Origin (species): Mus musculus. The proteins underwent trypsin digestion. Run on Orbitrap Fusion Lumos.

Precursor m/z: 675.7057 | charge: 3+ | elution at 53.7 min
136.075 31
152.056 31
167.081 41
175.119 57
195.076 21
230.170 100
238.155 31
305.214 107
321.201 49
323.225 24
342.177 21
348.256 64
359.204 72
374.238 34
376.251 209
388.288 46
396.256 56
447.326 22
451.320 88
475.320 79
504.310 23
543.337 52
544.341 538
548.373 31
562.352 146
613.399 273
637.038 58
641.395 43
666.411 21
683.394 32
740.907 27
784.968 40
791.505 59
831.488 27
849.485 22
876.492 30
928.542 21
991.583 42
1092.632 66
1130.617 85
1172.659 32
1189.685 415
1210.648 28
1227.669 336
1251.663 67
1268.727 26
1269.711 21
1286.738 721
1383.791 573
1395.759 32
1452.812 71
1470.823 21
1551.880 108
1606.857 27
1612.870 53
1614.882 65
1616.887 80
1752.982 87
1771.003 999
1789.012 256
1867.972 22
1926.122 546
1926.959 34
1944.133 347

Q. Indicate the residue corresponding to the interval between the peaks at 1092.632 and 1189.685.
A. The difference is 97.053, which corresponds to proline (P), residue mass 97.053.

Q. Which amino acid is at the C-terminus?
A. Arginine, written R.

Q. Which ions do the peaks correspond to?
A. 175.119 (y1); 359.204 (y3); 791.505 (y4); 396.256 (y4²⁺); 991.583 (y6); 1092.632 (y7); 1189.685 (y8); 1286.738 (y9); 1383.791 (y10); 376.251 (b1); 475.320 (b2); 342.177 (y3-NH3); 1172.659 (y8-NH3); 1268.727 (y9-H2O); 1269.711 (y9-NH3); 683.394 (y10-H2O²⁺); 1452.812 (y11-H3PO4); 1551.880 (y12-H3PO4); 544.341 (b3-H3PO4); 641.395 (b4-H3PO4); 784.968 (b10-H3PO4²⁺); 348.256 (a1); 447.326 (a2); 562.352 (internal EK(tmtpro)); 831.488 (internal PTAEK(tmtpro)); 928.542 (internal PPTAEK(tmtpro)); 305.214 (tag ion)

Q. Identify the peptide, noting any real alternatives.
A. (tmtpro)-AVS(ph)PPPTAEK(tmtpro)PSR
Probability correct: 99%

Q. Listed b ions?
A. b1 and b2.

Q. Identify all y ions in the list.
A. y1, y3, y4, y6, y7, y8, y9 and y10.

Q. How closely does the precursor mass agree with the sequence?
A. The theoretical value, m/z 675.7057, yields a relative error of 0.0 ppm.

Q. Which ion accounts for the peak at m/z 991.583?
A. The peak at m/z 991.583 comes from y6, that is, the last 6 residues (AEKPSR), charge 1+.